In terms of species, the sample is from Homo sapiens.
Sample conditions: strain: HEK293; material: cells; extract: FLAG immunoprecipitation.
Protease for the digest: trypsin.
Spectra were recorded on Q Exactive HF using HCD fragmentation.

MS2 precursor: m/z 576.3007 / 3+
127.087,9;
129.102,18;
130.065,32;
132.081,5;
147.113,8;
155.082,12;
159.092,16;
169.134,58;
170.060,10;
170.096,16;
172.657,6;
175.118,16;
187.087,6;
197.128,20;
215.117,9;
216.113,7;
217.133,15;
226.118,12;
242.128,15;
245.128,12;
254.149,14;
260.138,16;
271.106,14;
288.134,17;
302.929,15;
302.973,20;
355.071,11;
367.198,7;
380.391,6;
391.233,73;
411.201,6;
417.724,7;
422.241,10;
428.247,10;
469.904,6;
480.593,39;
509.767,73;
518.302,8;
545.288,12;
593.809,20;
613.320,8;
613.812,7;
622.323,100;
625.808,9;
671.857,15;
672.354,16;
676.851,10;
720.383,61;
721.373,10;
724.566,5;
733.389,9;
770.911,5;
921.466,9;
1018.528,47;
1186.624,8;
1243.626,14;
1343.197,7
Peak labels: 175.118 [y1]; 518.302 [y4]; 733.389 [y6]; 367.198 [y6^2]; 417.724 [y7^2]; 921.466 [y8]; 1018.528 [y9]; 509.767 [y9^2]; 545.288 [y10^2]; 1186.624 [y11]; 593.809 [y11^2]; 1243.626 [y12]; 622.323 [y12^2]; 671.857 [y13^2]; 720.383 [y14^2]; 480.593 [y14^3]; 770.911 [y15^2]; 288.134 [b2]; 613.320 [y12-H2O^2]; 613.812 [y12-NH3^2]; 260.138 [a2]; 127.087 [internal-GP-CO]; 155.082 [internal-GP]; 169.134 [internal-PV-CO]; 197.128 [internal-PV]; 226.118 [internal-GPA]; 254.149 [internal-PVG]; 422.241 [internal-PVGPA]; 159.092 [W immonium]; 672.354 [y13^2+i]
Candidate peptides:
- WTPVGPAPSTSQSQKR (prob. 99%)
Mods: none
Elemental formula: C75H119N23O24
Calculated mass: 1725.8798 Da
Taxon: Homo sapiens
Order not shown by the fragments: S11-Q12, S13-K15